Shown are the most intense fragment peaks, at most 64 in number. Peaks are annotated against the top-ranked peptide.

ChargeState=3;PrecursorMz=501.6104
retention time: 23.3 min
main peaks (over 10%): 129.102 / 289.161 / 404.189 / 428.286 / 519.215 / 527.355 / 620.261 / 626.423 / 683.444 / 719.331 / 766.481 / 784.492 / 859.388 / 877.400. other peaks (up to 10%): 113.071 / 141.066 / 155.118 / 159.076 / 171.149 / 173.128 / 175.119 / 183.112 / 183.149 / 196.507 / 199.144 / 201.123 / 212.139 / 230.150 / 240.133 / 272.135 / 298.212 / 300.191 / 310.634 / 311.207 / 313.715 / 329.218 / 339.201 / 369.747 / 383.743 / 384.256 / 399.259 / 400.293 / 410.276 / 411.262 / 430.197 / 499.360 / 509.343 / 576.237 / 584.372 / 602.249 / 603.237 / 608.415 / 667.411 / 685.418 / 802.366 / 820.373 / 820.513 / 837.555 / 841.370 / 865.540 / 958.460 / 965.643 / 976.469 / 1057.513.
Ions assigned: {"141.07": "int GT-H2O", "159.08": "int GT", "171.15": "int VV-CO", "173.13": "int TV-CO", "175.12": "y1", "183.11": "int TV-H2O", "199.14": "int VV", "201.12": "int TV", "212.14": "b2-H2O", "230.15": "b2", "272.14": "y2-NH3", "289.16": "y2", "298.21": "int VVV", "300.19": "int TVV", "310.63": "y5^2", "311.21": "b3-H2O", "313.72": "b6^2", "329.22": "b3", "383.74": "b8-H2O^2", "399.26": "int TVVV", "400.29": "a4", "404.19": "y3", "410.28": "b4-H2O", "411.26": "b4-NH3", "428.29": "b4", "430.20": "y8-H2O^2", "499.36": "a5", "509.34": "b5-H2O", "519.22": "y4", "527.36": "b5", "602.25": "y5-H2O", "603.24": "y5-NH3", "608.42": "b6-H2O", "620.26": "y5", "626.42": "b6", "683.44": "b7", "719.33": "y6", "766.48": "b8-H2O", "784.49": "b8", "802.37": "y7-H2O", "820.37": "y7", "859.39": "y8-H2O", "877.40": "y8", "958.46": "y9-H2O", "976.47": "y9"}
Assignment: KTVVVVGTVTDDNR - 0.99
Modifications: none
Chemical formula: C63H111N19O23
Calculated monoisotopic mass: 1501.8100 Da
Explained intensity: 88%
Protein: Large ribosomal subunit protein uL15/eL18 domain-containing protein (SMACR_06165, A0A8S8ZWQ9)
Location: 25-38
Order not shown by the fragments: K1-T2

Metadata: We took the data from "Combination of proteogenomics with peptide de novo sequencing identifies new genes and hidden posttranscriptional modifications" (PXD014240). Species: Sordaria macrospora. Recorded for this sample: strain: R19027 (wild type); genotype: wild type; genome: PRJNA391581; material: mycelium; time: 7 days; medium: BMM liquid medium; method: trypsin digestion, pH 8. Digestion enzyme: trypsin.